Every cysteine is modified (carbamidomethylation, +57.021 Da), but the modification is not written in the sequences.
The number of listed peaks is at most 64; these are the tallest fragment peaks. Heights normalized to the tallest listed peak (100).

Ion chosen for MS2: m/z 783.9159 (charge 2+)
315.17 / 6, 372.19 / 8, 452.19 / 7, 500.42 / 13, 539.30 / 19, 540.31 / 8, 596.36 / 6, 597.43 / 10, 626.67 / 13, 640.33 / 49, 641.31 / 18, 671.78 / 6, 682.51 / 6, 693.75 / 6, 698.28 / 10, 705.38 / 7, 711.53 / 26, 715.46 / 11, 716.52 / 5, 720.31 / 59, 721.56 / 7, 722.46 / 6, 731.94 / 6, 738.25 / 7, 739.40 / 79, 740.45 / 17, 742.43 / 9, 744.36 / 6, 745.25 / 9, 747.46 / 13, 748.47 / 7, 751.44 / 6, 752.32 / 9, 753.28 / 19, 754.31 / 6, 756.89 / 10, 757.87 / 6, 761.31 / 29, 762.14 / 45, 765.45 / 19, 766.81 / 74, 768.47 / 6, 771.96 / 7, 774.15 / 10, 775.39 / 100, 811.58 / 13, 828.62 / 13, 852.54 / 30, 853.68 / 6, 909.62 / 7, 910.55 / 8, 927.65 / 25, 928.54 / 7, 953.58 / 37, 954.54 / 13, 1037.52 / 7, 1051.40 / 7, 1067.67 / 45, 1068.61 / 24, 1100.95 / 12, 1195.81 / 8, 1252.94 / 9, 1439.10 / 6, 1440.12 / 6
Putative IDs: no reliable match

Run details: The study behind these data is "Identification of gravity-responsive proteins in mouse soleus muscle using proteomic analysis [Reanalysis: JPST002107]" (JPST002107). organism=Mus musculus. Recorded for this sample: strain: C57BL/6J; material: soleus muscle; treatment: hypergravity. Enzyme used for proteolysis: trypsin. The mass spectrometer used for acquisition was LTQ Orbitrap Elite. Fragment tolerance: 0.5 m/z.